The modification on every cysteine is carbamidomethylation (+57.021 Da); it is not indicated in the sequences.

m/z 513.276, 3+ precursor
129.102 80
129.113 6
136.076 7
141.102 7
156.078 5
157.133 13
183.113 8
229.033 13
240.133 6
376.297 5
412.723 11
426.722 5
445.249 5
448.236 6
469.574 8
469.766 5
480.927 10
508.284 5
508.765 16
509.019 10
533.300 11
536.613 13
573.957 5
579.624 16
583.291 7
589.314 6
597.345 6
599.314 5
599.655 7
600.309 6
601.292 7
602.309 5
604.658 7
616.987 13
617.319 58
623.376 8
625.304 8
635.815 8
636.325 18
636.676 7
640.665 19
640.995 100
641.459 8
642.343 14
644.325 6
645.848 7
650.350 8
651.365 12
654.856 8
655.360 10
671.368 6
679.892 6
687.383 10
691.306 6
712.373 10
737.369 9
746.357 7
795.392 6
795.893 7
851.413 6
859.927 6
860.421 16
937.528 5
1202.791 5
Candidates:
* KAM[Oxidation]INLHIQKDNP [probable, 90%]
Modifications: oxidation on M3
Chemical formula: C66H112N20O20S
Calculated mass: 1536.8082 Da
Matched intensity: 12%
Bond coverage: 6 of 12
Taxon: Homo sapiens
Measured neutral mass: 1536.806 Da
Peak assignments: 183.113 = b2-NH3 | 412.723 = b7++ | 533.300 = b9++ | 583.291 = y5-H2O | 597.345 = b10++ | 601.292 = y5 | 645.848 = b11-H2O++ | 654.856 = b11++ | 655.360 = b11++ isotope | 687.383 = b6 | 937.528 = b8

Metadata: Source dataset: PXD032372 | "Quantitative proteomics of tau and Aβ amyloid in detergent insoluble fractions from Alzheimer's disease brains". Sample origin: Homo sapiens. The sample: material: frontal cortex; clinical group: Alzheimer's disease. Proteins were digested with Lys-N. Fragmentation: HCD; instrument: Orbitrap Eclipse.